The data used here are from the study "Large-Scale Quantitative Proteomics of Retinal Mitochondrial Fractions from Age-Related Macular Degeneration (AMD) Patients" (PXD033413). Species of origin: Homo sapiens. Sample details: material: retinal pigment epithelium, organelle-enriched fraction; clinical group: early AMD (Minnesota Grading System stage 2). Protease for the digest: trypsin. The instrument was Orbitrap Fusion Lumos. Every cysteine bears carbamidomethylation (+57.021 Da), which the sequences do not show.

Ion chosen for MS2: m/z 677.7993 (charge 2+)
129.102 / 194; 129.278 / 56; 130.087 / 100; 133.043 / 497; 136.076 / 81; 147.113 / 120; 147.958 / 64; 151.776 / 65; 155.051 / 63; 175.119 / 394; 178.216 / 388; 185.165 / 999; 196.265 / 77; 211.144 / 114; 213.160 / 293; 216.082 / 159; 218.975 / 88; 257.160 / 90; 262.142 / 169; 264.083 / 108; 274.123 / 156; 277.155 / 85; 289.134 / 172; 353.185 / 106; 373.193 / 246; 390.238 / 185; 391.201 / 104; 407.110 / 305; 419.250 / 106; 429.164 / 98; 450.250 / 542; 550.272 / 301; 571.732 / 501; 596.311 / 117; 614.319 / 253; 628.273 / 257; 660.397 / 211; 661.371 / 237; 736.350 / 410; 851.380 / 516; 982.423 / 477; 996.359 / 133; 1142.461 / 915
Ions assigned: 147.113 y1 +K, 262.142 y2 +D, 390.238 y3 +K, 550.272 y4 +C, 736.350 y5 +W, 851.380 y6 +D, 982.423 y7 +M, 1142.461 y8 +C, 571.732 y8^2, 628.273 y9^2 +L, 213.160 b2 +VL, 373.193 b3 +C, 129.102 y1-H2O, 130.087 y1-NH3, 185.165 a2, 274.123 internal-LC, 289.134 internal-CK, 407.110 internal-CMD, 133.043 C(cam) immonium
Proposed sequence: VLCMDWCKDK
Conf.: firm
Other possibilities: -
Mods: only the fixed ones; Molecular formula: C57H91N15O17S3; Calculated monoisotopic mass: 1353.5880 Da; Error: -2.9 ppm; Matched intensity: 65%; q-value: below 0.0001; Taxon: Homo sapiens; Neutral mass: 1353.584 Da